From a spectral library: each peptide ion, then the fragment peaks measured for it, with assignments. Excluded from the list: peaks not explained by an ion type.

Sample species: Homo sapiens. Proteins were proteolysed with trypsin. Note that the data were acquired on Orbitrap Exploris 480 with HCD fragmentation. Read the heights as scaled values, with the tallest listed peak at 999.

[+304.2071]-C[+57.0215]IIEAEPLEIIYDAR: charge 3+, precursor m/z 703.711
136.076|95 imm Y,158.092|106 y1-NH3,175.119|262 y1,183.076|87 internal EA-H2O,183.149|444 internal PL-CO
201.087|155 internal EA,211.144|251 internal PL,243.134|198 internal IE,246.156|925 y2,305.214|115 whole tag
340.187|376 internal EPL,453.270|141 internal PLEI,465.245|683 b1,524.246|135 y4,550.334|150 a2
578.329|999 b2,637.330|218 y5,691.413|500 b3,750.414|285 y6,820.455|403 b4
879.457|349 y7,891.492|210 b5,992.541|196 y8,1020.535|233 b6,1089.594|535 y9
Conf.: secure, 99%

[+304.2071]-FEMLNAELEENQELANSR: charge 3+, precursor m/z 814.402
158.092|90 y1-NH3,175.119|155 y1,186.087|97 internal NA,201.087|88 internal AE,215.139|161 internal EL-CO
228.134|127 internal LN,243.109|60 internal NQ,243.134|96 internal EL,262.151|122 y2,305.215|71 whole tag
359.167|60 y3-NH3,376.194|135 y3,447.231|226 y4,452.283|139 b1,560.315|245 y5
581.325|490 b2,684.371|83 a3,689.358|189 y6,712.366|999 b3,817.417|110 y7
825.450|425 b4,931.459|193 y8,939.493|221 b5,1010.530|120 b6,1043.480|69 y9-NH3
1060.502|211 y9,1139.573|188 b7,1172.522|71 y10-NH3,1189.544|192 y10,1302.629|115 y11
Conf.: secure, 99%

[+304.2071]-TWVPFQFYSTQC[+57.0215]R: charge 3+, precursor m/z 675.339
120.081|728 imm F,136.076|999 imm Y,158.092|141 y1-NH3,175.119|366 y1,305.214|244 whole tag
373.187|183 internal PFQ,406.262|440 b1,564.347|148 a2,592.341|543 b2,651.286|238 y5
663.416|174 a3,691.409|693 b3,814.350|278 y6,961.420|295 y7
Conf.: secure, 99%

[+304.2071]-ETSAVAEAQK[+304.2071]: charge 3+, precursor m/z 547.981
173.092|93 internal AE-CO,183.076|63 internal AE-H2O,201.087|178 internal AE,281.679|73 y2-NH3²⁺,305.214|244 whole tag
434.256|308 b1,451.320|620 y1,562.351|176 y2-NH3,579.378|184 y2,604.326|223 b3-H2O
622.336|275 b3,650.415|166 y3,665.379|125 a4,675.362|114 b4-H2O,693.373|999 b4
792.442|307 b5,863.479|122 b6
Conf.: secure, 99%

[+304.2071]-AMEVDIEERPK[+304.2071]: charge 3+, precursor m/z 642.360
305.214|662 whole tag,376.251|549 b1,417.262|442 y4²⁺,451.320|420 y1,507.293|254 b2
538.325|500 y6²⁺,548.374|854 y2,636.335|505 b3,850.430|999 b5,1075.644|277 y6
1190.670|315 y7,1289.739|233 y8
Conf.: secure, 99%